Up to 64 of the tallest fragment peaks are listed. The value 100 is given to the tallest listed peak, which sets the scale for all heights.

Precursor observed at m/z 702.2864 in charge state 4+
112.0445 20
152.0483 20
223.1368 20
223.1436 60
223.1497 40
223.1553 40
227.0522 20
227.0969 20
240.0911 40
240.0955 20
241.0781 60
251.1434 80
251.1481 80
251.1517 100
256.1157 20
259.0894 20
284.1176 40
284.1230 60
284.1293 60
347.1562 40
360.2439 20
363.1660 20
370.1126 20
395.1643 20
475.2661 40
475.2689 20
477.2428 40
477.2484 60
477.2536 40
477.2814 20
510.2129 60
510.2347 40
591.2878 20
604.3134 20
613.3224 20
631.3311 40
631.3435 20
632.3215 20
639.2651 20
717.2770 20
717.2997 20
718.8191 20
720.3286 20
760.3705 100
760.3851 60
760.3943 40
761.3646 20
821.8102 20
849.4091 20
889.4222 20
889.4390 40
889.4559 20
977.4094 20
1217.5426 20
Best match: HIPEPGEEQEEDT[Phospho]EEEEDEDGRK 90%
Molecular formula: C109H165N30O55P | Monoisotopic mass: 2805.0774 Da | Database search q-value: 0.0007 | From protein: RING-type domain-containing protein (CHLRE_10g451350v5, A0A2K3DB65) | Observed mass: 2805.116 Da
What each peak is:
112.0445 20 ?
152.0483 20 ?
223.1368 20 ?
223.1436 60 ?
223.1497 40 ?
223.1553 40 a2
227.0522 20 ?
227.0969 20 ?
240.0911 40 ?
240.0955 20 ?
241.0781 60 ?
251.1434 80 ?
251.1481 80 ?
251.1517 100 b2
256.1157 20 ?
259.0894 20 ?
284.1176 40 ?
284.1230 60 ?
284.1293 60 EPG internal
347.1562 40 ?
360.2439 20 y3
363.1660 20 ?
370.1126 20 ?
395.1643 20 ?
475.2661 40 y4
475.2689 20 ?
477.2428 40 ?
477.2484 60 b4
477.2536 40 ?
477.2814 20 ?
510.2129 60 ?
510.2347 40 ?
591.2878 20 ?
604.3134 20 y5
613.3224 20 b6-H2O
631.3311 40 b6
631.3435 20 ?
632.3215 20 ?
639.2651 20 PEPGEE internal
717.2770 20 y12-H3PO4++
717.2997 20 ?
718.8191 20 ?
720.3286 20 ?
760.3705 100 b7
760.3851 60 ?
760.3943 40 ?
761.3646 20 ?
821.8102 20 y13-H2O++
849.4091 20 ?
889.4222 20 b8
889.4390 40 ?
889.4559 20 ?
977.4094 20 y8
1217.5426 20 ?

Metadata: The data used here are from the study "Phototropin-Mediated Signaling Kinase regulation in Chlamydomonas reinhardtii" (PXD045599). The sample derives from Chlamydomonas reinhardtii. Digestion was done with trypsin. MS used: TripleTOF 5600.